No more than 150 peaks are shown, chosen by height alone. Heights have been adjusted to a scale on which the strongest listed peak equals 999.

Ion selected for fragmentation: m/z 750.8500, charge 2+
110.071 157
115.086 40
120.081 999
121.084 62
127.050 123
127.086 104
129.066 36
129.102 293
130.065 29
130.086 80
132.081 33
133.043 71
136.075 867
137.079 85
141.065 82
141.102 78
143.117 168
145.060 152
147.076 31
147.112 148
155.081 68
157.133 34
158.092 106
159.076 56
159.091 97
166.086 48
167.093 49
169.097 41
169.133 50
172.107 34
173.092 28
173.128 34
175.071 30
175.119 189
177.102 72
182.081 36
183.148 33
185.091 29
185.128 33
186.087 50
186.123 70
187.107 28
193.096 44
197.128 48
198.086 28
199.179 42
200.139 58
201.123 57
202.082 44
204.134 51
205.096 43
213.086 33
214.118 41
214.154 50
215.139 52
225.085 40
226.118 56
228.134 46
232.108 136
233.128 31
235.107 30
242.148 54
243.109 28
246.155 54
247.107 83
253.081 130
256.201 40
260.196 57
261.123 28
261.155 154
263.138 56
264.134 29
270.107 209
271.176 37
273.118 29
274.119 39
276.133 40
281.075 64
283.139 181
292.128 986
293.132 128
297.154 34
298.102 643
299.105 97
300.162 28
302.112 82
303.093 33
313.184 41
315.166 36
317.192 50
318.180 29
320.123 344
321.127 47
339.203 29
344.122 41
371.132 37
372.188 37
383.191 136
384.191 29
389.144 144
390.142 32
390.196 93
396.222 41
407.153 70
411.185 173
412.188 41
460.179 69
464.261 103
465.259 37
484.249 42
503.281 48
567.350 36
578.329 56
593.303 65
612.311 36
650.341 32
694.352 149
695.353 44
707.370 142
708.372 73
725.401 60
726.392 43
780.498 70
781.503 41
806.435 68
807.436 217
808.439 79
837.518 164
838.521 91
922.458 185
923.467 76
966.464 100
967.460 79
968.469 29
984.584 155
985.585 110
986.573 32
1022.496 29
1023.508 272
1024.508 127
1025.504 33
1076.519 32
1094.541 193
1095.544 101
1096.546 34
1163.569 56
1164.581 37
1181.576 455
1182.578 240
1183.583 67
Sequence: (+57.02)-DFSATDLTEFAAR 45% / D(+57.02)FSATDLTEFAAR 15%
Observed mass: 1499.685 Da
Labelled peaks, taking the likeliest candidate: 175.119 = y1 +R, 246.155 = y2 +A, 317.192 = y3 +A, 464.261 = y4 +F, 593.303 = y5 +E, 694.352 = y6 +T, 807.436 = y7 +L, 922.458 = y8 +D, 1023.508 = y9 +T, 1094.541 = y10 +A, 1181.576 = y11 +S, 320.123 = b2 +(+57.02)-DF, 407.153 = b3 +S, 158.092 = y1-NH3, 300.162 = y3-NH3, 1163.569 = y11-H2O, 302.112 = b2-H2O, 389.144 = b3-H2O, 460.179 = b4-H2O, 145.060 = a1, 292.128 = a2, 141.065 = internal-SA-H2O, 155.081 = internal-AT-H2O, 159.076 = internal-SA, 173.092 = internal-AT, 197.128 = internal-LT-H2O, 215.139 = internal-LT, 235.107 = internal-FS, 120.081 = imm F, 121.084 = imm F 13C, 293.132 = a2 13C, 321.127 = b2 13C, 695.353 = y6 13C, 808.439 = y7 13C, 923.467 = y8 13C, 1024.508 = y9 13C, 1025.504 = y9 13C2, 1095.544 = y10 13C, 1096.546 = y10 13C2, 1164.581 = y11-H2O 13C, 1182.578 = y11 13C, 1183.583 = y11 13C2

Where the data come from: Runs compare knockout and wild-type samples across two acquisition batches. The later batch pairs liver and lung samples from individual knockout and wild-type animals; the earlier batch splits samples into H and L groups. Sample details: material: liver. The digesting enzyme was trypsin. Fragmented by HCD.